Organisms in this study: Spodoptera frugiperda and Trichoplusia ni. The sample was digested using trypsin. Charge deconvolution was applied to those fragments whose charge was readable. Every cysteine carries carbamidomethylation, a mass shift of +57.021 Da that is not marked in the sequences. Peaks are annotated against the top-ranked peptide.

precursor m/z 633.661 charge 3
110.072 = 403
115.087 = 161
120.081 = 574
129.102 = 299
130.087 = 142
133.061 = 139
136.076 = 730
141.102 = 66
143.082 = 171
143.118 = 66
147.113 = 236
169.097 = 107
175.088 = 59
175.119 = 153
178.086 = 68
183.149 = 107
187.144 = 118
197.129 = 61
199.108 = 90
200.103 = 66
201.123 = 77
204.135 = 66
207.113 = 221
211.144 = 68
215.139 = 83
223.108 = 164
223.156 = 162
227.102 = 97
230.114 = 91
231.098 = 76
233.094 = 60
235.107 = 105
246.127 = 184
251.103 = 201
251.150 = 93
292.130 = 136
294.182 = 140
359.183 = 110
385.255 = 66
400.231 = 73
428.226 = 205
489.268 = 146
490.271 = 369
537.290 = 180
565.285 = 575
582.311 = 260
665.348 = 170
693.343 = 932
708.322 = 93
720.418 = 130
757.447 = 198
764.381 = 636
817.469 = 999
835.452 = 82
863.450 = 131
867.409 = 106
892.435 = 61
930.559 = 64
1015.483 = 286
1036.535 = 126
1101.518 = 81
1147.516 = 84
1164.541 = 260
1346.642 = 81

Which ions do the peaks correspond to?
y1 +K: 147.113
y2 +F: 294.182
y3++ +I: 204.135
y9: 1036.535
b4: 428.226
b5 +H: 565.285
b6 +Q: 693.343
b7 +A: 764.381
b8 +V: 863.450
b11 +ADD: 1164.541
y1-H2O: 129.102
y1-NH3: 130.087
b11-NH3: 1147.516
b13-H2O: 1346.642
a4: 400.231
a5: 537.290
a6: 665.348
a8: 835.452
imm(H): 110.072
imm(F): 120.081

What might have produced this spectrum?
RDGVHQAVADDVTQIFK
Confidence: 99%

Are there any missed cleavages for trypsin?
After R1; 1 in total.

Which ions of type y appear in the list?
y1, y2, y3 and y9.